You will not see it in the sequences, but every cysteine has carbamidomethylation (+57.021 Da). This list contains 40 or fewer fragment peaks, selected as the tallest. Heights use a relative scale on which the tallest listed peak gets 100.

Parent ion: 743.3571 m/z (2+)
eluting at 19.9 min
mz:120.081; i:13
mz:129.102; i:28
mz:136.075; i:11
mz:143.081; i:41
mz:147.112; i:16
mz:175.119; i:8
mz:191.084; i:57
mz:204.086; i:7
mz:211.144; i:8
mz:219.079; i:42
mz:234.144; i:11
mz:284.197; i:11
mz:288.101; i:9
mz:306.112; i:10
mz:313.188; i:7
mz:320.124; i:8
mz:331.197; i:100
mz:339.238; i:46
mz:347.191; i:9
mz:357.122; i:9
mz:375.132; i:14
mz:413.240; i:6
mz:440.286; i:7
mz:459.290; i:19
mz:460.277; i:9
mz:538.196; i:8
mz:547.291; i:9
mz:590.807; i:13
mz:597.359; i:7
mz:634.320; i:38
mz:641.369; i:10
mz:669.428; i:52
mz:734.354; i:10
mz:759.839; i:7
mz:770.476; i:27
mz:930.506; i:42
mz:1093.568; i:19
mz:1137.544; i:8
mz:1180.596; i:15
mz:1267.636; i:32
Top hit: SMSSYCTPLKPSK
Est. probability: 99%
Mods: only the fixed ones | Mass error: -0.5 ppm | Matched intensity: 81% | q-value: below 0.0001 | Species: Nezara viridula | Observed mass: 1484.700 Da | Order not shown by the fragments: S1-M2, P8-L9
Explained peaks:
129.10 y1-H2O+
136.08 Imm-Y
147.11 y1+
191.08 a2+
211.14 PL internal
219.08 b2+
234.14 y2+
288.10 b3-H2O+
306.11 b3+
313.19 y3-H2O+
331.20 y3+
339.24 PLK internal
375.13 b4-H2O+
440.29 TPLK internal
459.29 y4+
538.20 b5-H2O+
547.29 y9++
590.81 y10++
634.32 y11++
669.43 y6+
734.35 prec-H2O++
770.48 y7+
930.51 y8+
1093.57 y9+
1180.60 y10+
1267.64 y11+

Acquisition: The sample under study is from Nezara viridula. Recorded for this sample: material: salivary glands; sex and stage: mature female; extract: soluble protein extract, trypsin digest. Cleavage enzyme: trypsin. Instrument of acquisition: Q Exactive Plus.